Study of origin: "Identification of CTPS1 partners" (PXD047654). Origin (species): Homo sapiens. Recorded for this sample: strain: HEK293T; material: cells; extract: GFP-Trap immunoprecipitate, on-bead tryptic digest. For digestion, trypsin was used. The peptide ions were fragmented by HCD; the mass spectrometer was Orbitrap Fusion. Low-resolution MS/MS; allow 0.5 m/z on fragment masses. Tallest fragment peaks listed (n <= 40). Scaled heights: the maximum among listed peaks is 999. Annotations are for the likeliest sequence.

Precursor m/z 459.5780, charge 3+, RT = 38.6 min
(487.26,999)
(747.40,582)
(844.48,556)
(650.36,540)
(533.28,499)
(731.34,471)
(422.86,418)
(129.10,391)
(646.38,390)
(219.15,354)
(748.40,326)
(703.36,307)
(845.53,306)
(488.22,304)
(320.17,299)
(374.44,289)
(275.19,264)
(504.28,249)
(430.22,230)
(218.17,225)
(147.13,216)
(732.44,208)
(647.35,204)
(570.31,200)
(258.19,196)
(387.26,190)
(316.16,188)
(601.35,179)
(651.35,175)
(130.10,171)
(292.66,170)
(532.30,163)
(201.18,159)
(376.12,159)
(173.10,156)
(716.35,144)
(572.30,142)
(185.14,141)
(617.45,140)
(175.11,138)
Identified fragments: [(487.26, "b5"), (844.48, "b8"), (533.28, "y5"), (731.34, "b7"), (422.86, "b8(2+)"), (129.10, "y1-H2O"), (646.38, "y6"), (845.53, "b8 iso1"), (488.22, "b5 iso1"), (430.22, "b4"), (218.17, "y2"), (147.13, "y1"), (732.44, "b7 iso1"), (647.35, "y6 iso1"), (258.19, "b2"), (292.66, "b6(2+)"), (201.18, "y2-NH3")]
Assignment: TRGDGPFLDSLAK (90%) or EFKKNTPEDLR (5%)
More than one peptide fits the precursor and some of the fragments.
Mods: none | Formula: C60H97N17O20 | Intensity explained: 52% | Bonds covered: 8 of 12 | Order not fixed by the main ion series: T1-R2, G3-D4, D9-L11